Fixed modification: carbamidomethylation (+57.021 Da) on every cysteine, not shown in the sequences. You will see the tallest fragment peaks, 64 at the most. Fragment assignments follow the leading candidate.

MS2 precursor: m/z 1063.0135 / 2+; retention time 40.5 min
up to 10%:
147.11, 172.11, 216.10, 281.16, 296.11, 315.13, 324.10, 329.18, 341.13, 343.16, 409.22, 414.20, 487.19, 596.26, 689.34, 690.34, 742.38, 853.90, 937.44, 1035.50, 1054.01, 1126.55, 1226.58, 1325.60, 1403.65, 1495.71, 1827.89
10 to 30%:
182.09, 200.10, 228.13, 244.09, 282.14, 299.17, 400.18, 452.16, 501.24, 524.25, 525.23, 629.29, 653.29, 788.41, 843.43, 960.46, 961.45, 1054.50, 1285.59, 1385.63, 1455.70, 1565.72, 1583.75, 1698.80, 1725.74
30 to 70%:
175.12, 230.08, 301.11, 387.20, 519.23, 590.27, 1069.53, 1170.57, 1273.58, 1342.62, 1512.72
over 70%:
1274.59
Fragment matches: 175.12 is y1 | 387.20 is y3 | 501.24 is y4 | 629.29 is y5 | 742.38 is y6 | 843.43 is y7 | 1069.53 is y9 | 1170.57 is y10 | 1285.59 is y11 | 1342.62 is y12 | 1455.70 is y13 | 1512.72 is y14 | 1583.75 is y15 | 1698.80 is y16 | 200.10 is b2 | 299.17 is b3 | 1325.60 is y12-NH3 | 1495.71 is y14-NH3 | 182.09 is b2-H2O | 281.16 is b3-H2O | 282.14 is b3-NH3 | 409.22 is b4-H2O | 524.25 is b5-H2O | 525.23 is b5-NH3 | 596.26 is b6-NH3 | 653.29 is b7-NH3 | 937.44 is b10-H2O | 172.11 is a2 | 1054.01 is parent-H2O^2 | 1054.50 is parent-NH3^2 | 216.10 is int QD-CO | 228.13 is int VQ | 244.09 is int QD | 315.13 is int QDA | 343.16 is int VQD | 414.20 is int AVQD
Putative IDs:
- QAVQDAGLGDTPETLQNPDR (99%)
Mass error: +1.9 ppm
Matched intensity: 52%
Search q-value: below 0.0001
From protein: Nodulation protein E (KASII, A0A1P8BJW1)
Location: 149-168
Species: Phaeodactylum tricornutum
Residues whose order the peaks leave open: Q1-A2, P12-E13, P18-D19

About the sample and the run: Sample organism: Phaeodactylum tricornutum. Recorded for this sample: material: cells. The protease used was trypsin. Tandem mass spectra were obtained on Q Exactive Plus.